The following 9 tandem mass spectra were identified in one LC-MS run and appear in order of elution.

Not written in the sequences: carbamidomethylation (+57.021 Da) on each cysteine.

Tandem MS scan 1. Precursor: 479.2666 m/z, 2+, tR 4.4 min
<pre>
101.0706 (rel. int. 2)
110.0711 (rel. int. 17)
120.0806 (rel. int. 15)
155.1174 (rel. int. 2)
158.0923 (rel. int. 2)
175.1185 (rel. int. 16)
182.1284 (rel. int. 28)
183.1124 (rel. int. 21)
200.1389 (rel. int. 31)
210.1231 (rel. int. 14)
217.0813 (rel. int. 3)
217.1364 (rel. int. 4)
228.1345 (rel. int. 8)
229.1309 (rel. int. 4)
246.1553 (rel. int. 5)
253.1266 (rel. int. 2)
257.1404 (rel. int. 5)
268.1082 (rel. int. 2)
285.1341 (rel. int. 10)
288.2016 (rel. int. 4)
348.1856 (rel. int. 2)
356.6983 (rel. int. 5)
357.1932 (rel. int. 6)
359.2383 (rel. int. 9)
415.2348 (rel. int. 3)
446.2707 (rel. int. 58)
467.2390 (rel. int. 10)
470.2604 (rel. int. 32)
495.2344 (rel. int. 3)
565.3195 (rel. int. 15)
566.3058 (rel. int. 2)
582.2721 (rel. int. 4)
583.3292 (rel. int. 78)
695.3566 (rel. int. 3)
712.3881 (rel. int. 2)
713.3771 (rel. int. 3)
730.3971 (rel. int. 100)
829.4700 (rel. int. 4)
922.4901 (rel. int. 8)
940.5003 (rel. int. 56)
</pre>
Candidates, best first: {"QVFHSLAR": "very strong"}
Marked peaks: 101.0706 -> a(1) | 110.0711 -> immonium H | 120.0806 -> immonium F | 158.0923 -> y(1)-NH3 | 175.1185 -> y(1) | 200.1389 -> a(2) | 210.1231 -> b(2)-H2O | 228.1345 -> b(2) | 229.1309 -> y(2)-NH3 | 246.1553 -> y(2) | 257.1404 -> int(FH-CO) | 285.1341 -> int(FH) | 357.1932 -> b(3)-H2O | 359.2383 -> y(3) | 415.2348 -> y(7)(2+) | 446.2707 -> y(4) | 470.2604 -> precursor-H2O(2+) | 495.2344 -> b(4)-NH3 | 565.3195 -> y(5)-H2O | 566.3058 -> y(5)-NH3 | 582.2721 -> b(5)-NH3 | 583.3292 -> y(5) | 695.3566 -> b(6)-NH3 | 713.3771 -> y(6)-NH3 | 730.3971 -> y(6) | 829.4700 -> y(7)

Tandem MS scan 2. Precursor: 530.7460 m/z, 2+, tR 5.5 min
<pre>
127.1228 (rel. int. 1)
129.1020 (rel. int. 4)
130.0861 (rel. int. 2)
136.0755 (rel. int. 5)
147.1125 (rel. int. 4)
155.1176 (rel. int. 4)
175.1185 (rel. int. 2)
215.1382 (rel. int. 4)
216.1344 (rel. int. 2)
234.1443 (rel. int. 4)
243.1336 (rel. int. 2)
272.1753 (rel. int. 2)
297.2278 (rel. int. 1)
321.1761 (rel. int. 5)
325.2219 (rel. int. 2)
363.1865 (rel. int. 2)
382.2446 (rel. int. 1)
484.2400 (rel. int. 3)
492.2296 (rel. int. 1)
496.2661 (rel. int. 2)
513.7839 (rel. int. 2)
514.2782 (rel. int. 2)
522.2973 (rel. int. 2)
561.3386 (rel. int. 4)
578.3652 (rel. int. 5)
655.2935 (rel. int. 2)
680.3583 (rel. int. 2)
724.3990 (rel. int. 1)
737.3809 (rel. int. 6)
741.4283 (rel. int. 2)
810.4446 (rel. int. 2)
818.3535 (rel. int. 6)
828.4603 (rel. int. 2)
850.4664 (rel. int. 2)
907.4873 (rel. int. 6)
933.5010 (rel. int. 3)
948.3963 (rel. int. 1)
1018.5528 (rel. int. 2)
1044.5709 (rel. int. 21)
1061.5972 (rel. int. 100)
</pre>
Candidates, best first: {"LEYYESEK": "strong"}
Marked peaks: 129.1020 -> y(1)-H2O | 130.0861 -> y(1)-NH3 | 136.0755 -> immonium Y | 147.1125 -> y(1) | 215.1382 -> a(2) | 243.1336 -> b(2) | 363.1865 -> y(3) | 492.2296 -> y(4) | 655.2935 -> y(5) | 818.3535 -> y(6)

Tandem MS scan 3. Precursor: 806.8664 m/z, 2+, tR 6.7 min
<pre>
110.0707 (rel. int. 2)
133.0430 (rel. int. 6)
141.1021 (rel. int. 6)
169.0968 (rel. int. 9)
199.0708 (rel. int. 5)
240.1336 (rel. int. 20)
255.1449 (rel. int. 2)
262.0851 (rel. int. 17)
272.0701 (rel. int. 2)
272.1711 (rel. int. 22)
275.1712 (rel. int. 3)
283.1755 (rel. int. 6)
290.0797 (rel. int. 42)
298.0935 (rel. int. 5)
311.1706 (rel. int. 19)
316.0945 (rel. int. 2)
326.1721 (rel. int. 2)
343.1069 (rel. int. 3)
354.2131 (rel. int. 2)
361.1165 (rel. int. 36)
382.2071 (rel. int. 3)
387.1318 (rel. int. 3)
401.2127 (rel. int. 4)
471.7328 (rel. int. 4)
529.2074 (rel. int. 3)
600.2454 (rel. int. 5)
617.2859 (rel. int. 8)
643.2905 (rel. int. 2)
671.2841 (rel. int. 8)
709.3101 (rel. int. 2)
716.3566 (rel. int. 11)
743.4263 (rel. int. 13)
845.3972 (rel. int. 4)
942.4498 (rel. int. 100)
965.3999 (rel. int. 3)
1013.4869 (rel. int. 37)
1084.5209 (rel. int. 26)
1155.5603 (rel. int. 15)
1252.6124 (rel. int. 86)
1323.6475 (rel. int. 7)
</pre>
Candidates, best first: {"CEAPAAAPEVSEEPR": "very strong"}
Marked peaks: 133.0430 -> a(1) | 141.1021 -> int(AP-CO) | 169.0968 -> int(AP) | 240.1336 -> int(APA) | 255.1449 -> y(2)-NH3 | 262.0851 -> a(2) | 272.0701 -> b(2)-H2O | 272.1711 -> y(2) | 290.0797 -> b(2) | 311.1706 -> int(APAA) | 326.1721 -> int(PEV) | 343.1069 -> b(3)-H2O | 361.1165 -> b(3) | 401.2127 -> y(3) | 471.7328 -> y(8)(2+) | 529.2074 -> b(5) | 600.2454 -> b(6) | 617.2859 -> y(5) | 671.2841 -> b(7) | 716.3566 -> y(6) | 845.3972 -> y(7) | 942.4498 -> y(8) | 1013.4869 -> y(9) | 1084.5209 -> y(10) | 1155.5603 -> y(11) | 1252.6124 -> y(12) | 1323.6475 -> y(13)

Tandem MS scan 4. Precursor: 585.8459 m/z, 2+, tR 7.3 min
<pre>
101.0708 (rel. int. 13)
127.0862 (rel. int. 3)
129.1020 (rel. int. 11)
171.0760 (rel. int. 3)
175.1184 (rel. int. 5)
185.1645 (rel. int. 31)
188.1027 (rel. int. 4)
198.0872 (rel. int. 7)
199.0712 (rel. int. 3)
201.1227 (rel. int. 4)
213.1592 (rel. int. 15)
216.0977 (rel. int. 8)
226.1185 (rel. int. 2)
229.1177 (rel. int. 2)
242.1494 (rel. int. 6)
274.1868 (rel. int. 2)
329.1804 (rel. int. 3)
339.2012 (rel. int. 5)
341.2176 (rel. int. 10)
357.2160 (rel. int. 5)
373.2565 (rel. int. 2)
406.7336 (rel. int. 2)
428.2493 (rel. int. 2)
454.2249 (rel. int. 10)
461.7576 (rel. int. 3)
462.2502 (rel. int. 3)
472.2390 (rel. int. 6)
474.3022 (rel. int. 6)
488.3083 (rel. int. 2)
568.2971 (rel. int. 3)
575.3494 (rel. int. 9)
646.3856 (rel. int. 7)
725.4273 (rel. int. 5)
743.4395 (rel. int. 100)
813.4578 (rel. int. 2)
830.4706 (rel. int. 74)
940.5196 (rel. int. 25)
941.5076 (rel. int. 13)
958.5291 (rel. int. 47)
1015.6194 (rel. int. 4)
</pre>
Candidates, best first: {"VLQSPATTVVR": "very strong"}
Marked peaks: 101.0708 -> immonium Q | 175.1184 -> y(1) | 185.1645 -> a(2) | 188.1027 -> int(QS-CO) | 198.0872 -> int(QS-H2O) | 201.1227 -> int(TV) | 213.1592 -> b(2) | 216.0977 -> int(QS) | 242.1494 -> int(LQ) | 274.1868 -> y(2) | 329.1804 -> int(LQS) | 341.2176 -> b(3) | 373.2565 -> y(3) | 406.7336 -> y(8)-H2O(2+) | 428.2493 -> b(4) | 474.3022 -> y(4) | 575.3494 -> y(5) | 646.3856 -> y(6) | 725.4273 -> y(7)-H2O | 743.4395 -> y(7) | 830.4706 -> y(8) | 940.5196 -> y(9)-H2O | 941.5076 -> y(9)-NH3 | 958.5291 -> y(9)

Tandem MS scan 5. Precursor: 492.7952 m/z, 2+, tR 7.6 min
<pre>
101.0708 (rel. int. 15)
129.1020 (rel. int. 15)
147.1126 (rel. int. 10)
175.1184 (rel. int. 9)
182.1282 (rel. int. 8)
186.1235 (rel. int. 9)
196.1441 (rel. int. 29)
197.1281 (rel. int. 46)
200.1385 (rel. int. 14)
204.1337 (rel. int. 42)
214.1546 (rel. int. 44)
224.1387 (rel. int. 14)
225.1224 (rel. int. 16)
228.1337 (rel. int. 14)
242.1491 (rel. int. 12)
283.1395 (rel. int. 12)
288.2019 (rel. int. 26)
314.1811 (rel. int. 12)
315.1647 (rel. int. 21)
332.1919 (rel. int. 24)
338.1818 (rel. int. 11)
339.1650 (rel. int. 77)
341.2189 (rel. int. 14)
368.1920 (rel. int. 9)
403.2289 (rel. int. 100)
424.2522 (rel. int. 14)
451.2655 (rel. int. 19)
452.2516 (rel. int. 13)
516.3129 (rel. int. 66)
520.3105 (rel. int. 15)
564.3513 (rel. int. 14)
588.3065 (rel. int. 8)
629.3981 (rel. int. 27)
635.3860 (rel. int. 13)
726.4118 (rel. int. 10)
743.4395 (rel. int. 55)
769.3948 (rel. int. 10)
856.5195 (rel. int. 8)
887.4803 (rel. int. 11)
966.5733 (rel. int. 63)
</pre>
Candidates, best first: {"QLNLIAQGK": "very strong"}
Marked peaks: 101.0708 -> a(1) | 129.1020 -> y(1)-H2O | 147.1126 -> y(1) | 186.1235 -> y(2)-H2O | 200.1385 -> int(LN-CO) | 204.1337 -> y(2) | 214.1546 -> a(2) | 224.1387 -> b(2)-H2O | 225.1224 -> b(2)-NH3 | 228.1337 -> int(LN) | 242.1491 -> b(2) | 314.1811 -> y(3)-H2O | 315.1647 -> y(3)-NH3 | 332.1919 -> y(3) | 338.1818 -> b(3)-H2O | 339.1650 -> b(3)-NH3 | 341.2189 -> int(LNL) | 403.2289 -> y(4) | 451.2655 -> b(4)-H2O | 452.2516 -> b(4)-NH3 | 516.3129 -> y(5) | 564.3513 -> b(5)-H2O | 629.3981 -> y(6) | 635.3860 -> b(6)-H2O | 726.4118 -> y(7)-NH3 | 743.4395 -> y(7) | 856.5195 -> y(8)

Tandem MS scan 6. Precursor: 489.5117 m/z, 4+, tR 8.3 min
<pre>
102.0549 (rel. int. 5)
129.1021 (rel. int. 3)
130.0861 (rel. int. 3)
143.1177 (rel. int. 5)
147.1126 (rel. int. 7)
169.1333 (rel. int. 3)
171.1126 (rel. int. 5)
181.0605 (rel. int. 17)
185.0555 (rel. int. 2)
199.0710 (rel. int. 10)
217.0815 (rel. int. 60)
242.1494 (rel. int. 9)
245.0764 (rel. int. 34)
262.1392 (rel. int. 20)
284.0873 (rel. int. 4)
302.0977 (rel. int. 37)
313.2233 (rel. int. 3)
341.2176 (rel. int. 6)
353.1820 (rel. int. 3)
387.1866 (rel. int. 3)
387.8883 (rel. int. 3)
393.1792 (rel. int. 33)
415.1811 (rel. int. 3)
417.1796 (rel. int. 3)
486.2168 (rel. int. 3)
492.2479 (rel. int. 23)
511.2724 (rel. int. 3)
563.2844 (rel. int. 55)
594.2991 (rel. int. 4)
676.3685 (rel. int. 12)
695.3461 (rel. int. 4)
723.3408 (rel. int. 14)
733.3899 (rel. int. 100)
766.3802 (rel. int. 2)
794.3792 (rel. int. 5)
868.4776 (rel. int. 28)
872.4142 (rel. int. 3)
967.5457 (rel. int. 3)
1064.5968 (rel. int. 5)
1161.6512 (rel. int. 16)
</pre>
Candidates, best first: {"RPPENEAPPVPFLHAQR": "strong"}
Marked peaks: 102.0549 -> immonium E | 387.8883 -> y(10)(3+) | 511.2724 -> y(4) | 594.2991 -> b(5) | 695.3461 -> a(6) | 723.3408 -> b(6) | 766.3802 -> a(7) | 794.3792 -> b(7) | 868.4776 -> y(7) | 967.5457 -> y(8) | 1064.5968 -> y(9) | 1161.6512 -> y(10)

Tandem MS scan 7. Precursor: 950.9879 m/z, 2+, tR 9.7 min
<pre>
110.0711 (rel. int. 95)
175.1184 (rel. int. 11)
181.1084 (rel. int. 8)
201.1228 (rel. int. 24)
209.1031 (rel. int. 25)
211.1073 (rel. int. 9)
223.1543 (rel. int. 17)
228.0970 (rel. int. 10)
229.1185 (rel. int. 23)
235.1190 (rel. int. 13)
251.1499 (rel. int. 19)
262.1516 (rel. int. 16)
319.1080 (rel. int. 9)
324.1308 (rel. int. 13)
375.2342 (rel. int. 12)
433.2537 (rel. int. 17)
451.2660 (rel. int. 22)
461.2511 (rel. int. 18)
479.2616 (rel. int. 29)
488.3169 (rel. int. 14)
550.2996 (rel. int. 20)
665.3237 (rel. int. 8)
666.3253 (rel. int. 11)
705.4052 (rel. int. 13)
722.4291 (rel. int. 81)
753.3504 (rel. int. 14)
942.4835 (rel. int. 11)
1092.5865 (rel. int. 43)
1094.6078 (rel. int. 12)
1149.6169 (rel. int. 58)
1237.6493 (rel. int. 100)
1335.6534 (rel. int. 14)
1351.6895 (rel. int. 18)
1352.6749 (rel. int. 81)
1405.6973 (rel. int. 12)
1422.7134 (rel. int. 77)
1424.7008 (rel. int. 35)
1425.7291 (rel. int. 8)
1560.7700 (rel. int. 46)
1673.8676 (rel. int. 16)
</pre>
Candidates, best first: {"EVLHADSGPCLPHLLSR": "very strong"}
Marked peaks: 110.0711 -> immonium H | 175.1184 -> y(1) | 181.1084 -> int(HA-CO) | 201.1228 -> a(2) | 209.1031 -> int(HA) | 211.1073 -> b(2)-H2O | 223.1543 -> int(LH-CO) | 229.1185 -> b(2) | 235.1190 -> int(PH) | 251.1499 -> int(LH) | 262.1516 -> y(2) | 324.1308 -> int(HAD) | 375.2342 -> y(3) | 451.2660 -> a(4) | 461.2511 -> b(4)-H2O | 479.2616 -> b(4) | 488.3169 -> y(4) | 550.2996 -> b(5) | 665.3237 -> b(6) | 705.4052 -> y(6)-NH3 | 722.4291 -> y(6) | 942.4835 -> precursor-NH3(2+) | 1092.5865 -> y(9) | 1149.6169 -> y(10) | 1351.6895 -> y(12) | 1405.6973 -> y(13)-NH3 | 1422.7134 -> y(13)

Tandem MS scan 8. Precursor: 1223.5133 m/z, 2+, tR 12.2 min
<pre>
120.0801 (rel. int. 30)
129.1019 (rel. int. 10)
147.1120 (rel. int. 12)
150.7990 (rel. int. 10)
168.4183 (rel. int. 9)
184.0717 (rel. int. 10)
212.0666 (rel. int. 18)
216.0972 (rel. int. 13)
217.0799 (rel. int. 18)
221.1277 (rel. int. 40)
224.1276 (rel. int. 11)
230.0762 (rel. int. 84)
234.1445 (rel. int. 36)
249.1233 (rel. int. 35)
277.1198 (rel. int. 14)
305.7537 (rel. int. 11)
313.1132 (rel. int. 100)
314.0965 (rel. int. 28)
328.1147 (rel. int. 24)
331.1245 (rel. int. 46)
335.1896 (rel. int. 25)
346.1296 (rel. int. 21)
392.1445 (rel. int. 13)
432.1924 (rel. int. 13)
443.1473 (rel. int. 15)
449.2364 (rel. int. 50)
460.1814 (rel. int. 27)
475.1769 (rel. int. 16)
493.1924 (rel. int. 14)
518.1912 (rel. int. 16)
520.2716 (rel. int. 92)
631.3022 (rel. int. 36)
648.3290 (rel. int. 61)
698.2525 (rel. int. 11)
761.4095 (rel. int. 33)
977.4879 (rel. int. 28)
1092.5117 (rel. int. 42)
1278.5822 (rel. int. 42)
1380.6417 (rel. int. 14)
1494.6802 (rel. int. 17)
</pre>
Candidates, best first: {"NDTFEDTEDTWDSELQANTSK": "very strong"}
Marked peaks: 120.0801 -> immonium F | 129.1019 -> y(1)-H2O | 147.1120 -> y(1) | 212.0666 -> b(2)-H2O | 216.0972 -> int(NT) | 217.0799 -> int(DT) | 221.1277 -> int(TF-CO) | 230.0762 -> b(2) | 234.1445 -> y(2) | 249.1233 -> int(TF) | 277.1198 -> int(FE) | 313.1132 -> b(3)-H2O | 314.0965 -> b(3)-NH3 | 331.1245 -> b(3) | 335.1896 -> y(3) | 392.1445 -> int(FED) | 449.2364 -> y(4) | 460.1814 -> b(4)-H2O | 493.1924 -> int(DTFE) | 520.2716 -> y(5) | 631.3022 -> y(6)-NH3 | 648.3290 -> y(6) | 761.4095 -> y(7) | 977.4879 -> y(9) | 1092.5117 -> y(10) | 1278.5822 -> y(11) | 1494.6802 -> y(13)

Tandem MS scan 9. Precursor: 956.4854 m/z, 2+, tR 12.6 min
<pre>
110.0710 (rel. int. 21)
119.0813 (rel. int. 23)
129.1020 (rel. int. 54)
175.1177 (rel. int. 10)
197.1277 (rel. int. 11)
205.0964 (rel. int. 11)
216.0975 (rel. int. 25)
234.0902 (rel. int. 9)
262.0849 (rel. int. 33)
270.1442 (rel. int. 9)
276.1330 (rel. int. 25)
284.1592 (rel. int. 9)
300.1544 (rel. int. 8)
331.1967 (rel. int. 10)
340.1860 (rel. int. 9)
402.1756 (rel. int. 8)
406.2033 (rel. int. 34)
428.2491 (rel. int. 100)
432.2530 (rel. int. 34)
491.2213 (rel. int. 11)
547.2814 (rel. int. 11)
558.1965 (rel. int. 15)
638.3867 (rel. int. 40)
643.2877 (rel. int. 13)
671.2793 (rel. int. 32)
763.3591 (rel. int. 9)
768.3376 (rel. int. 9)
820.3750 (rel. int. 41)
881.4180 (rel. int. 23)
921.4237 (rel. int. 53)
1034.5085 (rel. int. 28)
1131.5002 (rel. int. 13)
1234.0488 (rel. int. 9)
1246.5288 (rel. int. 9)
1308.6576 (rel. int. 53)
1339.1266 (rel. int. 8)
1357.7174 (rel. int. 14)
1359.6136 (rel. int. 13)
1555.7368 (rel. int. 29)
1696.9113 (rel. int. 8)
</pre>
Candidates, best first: {"SQFGALPADCNIPLPPSK": "strong"}
Marked peaks: 129.1020 -> y(1)-H2O | 216.0975 -> b(2) | 276.1330 -> int(FGA) | 331.1967 -> y(3) | 402.1756 -> b(4)-H2O | 428.2491 -> y(4) | 491.2213 -> b(5) | 558.1965 -> int(PADCN) | 638.3867 -> y(6) | 671.2793 -> int(PADCNI) | 1308.6576 -> y(12)

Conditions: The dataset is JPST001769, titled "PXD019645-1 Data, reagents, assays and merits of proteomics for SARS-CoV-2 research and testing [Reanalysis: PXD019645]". Enzyme used for proteolysis: trypsin. MS used: Orbitrap Fusion Lumos.